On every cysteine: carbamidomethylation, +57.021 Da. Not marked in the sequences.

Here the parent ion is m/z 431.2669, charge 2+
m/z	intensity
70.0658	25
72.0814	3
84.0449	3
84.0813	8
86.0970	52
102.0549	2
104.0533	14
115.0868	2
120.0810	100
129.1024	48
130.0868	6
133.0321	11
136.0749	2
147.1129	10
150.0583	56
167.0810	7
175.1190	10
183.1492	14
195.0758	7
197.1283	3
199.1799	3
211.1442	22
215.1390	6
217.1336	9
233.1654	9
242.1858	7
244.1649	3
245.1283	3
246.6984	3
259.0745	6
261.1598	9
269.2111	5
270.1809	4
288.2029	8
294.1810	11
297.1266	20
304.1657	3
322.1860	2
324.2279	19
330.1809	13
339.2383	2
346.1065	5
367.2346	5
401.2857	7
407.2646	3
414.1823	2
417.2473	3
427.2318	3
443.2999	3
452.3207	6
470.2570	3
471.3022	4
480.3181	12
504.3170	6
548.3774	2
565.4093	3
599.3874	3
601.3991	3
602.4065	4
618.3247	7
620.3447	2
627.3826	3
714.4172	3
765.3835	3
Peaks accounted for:
150.0583	y1 +M
297.1266	y2 +F
620.3447	y5 +PIL
242.1858	b2 +IK
339.2383	b3 +P
452.3207	b4 +I
565.4093	b5 +L
548.3774	b5-17
183.1492	int(PI-28)
211.1442	int(PI)
233.1654	int(LF-28)
261.1598	int(LF)
324.2279	int(PIL)
70.0658	imm(P)
84.0813	imm(K-17)
86.0970	imm(L/I)
104.0533	imm(M)
120.0810	imm(F)
Peptide call: IKPILFM
Match confidence: good, 90%
Modified residues: none
Theoretical neutral mass: 860.5194 Da
Mass error: -0.2 ppm
Explained intensity: 57%
Bond coverage: 5 of 6
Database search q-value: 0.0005
Measured neutral mass: 860.519 Da
Termini: one end was not made by the enzyme
Residues the ladder does not order: I1-K2

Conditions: The sample under study is from Psylliodes chrysocephalus. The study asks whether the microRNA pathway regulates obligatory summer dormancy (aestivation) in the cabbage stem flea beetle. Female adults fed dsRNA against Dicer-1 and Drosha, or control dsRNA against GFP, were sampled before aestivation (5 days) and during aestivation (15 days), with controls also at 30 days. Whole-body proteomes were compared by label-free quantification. Sample details: material: whole body, adult females (pool of 4). The peptides come from proteins digested with trypsin. Instrument: Q Exactive, HCD.